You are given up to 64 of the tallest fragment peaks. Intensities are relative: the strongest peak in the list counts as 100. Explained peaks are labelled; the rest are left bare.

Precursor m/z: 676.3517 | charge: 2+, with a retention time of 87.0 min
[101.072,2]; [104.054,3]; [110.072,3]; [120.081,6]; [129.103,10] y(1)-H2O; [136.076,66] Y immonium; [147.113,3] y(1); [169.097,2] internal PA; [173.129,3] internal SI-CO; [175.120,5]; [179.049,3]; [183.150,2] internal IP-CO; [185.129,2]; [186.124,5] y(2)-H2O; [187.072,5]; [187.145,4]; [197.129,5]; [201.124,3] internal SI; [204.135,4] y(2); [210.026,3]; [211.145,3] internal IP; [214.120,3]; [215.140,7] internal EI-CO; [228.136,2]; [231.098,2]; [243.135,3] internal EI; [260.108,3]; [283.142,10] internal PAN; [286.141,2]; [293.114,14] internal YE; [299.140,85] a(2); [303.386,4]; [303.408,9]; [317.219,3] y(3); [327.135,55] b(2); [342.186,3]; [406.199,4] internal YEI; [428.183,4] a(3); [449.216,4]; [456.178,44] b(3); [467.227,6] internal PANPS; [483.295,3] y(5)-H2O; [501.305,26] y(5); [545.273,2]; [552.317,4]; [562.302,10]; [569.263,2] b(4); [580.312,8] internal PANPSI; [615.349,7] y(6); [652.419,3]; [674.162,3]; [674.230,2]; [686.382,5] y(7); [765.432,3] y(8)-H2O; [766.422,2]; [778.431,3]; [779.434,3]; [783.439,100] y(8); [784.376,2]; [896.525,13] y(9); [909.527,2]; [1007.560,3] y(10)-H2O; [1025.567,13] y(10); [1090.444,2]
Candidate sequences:
1) YYEIPANPSIGK (prob. 99%)
Mods: none
Mass error: +5.1 ppm
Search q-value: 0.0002
Protein match: LD39232p2 (Dmel\CG43346, M9NEW0)
Position in protein: 40-51
Organism: Drosophila melanogaster
Measured neutral mass: 1350.689 Da
Order not shown by the fragments: P8-S9

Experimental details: The sample was prepared from Drosophila melanogaster. The enzyme used for digestion was trypsin. Peptide fragmentation: HCD.